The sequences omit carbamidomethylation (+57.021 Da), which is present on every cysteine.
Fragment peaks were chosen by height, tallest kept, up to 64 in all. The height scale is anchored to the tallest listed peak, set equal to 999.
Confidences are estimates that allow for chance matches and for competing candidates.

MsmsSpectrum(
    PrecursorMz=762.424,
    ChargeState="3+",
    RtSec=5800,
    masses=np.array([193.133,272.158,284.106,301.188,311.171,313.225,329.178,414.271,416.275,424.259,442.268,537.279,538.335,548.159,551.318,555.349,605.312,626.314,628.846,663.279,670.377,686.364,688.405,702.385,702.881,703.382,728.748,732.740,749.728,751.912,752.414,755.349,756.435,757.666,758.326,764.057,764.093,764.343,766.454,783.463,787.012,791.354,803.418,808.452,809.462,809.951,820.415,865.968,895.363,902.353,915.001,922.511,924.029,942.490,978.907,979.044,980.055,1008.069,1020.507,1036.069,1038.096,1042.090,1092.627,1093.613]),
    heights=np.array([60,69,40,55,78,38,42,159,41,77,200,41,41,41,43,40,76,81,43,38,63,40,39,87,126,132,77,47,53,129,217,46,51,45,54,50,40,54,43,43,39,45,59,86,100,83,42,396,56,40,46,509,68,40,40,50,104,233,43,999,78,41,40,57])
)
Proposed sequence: TLGGILDIVFFAGPRPEDVIR - 0.95
Formula: C106H169N27O29; Calculated monoisotopic mass: 2284.2580 Da; Explained intensity: 62%; Bond coverage: 10 of 20; Order not shown by the fragments: F11-R21
What each peak is:
272.158 b3
301.188 a4
311.171 b4-H2O
329.178 b4
414.271 a5
424.259 b5-H2O
442.268 b5
555.349 b6
628.846 y11 2+
670.377 b7
702.385 y12 2+
702.881 y12 2+ isotope
703.382 y12 2+ 2nd isotope
728.748 y20 3+
751.912 y13 2+
752.414 y13 2+ isotope
756.435 parent-H2O 3+
783.463 b8
808.452 y14 2+
865.968 y15 2+
922.511 y16 2+
979.044 y17 2+
1036.069 y19 2+
1092.627 y20 2+

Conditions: The sample was sourced from Adineta vaga. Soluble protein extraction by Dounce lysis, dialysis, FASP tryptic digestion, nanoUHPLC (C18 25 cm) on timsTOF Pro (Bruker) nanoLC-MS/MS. Sample conditions: material: whole animal soluble protein extract. Proteins were digested with trypsin. Run on timsTOF Pro.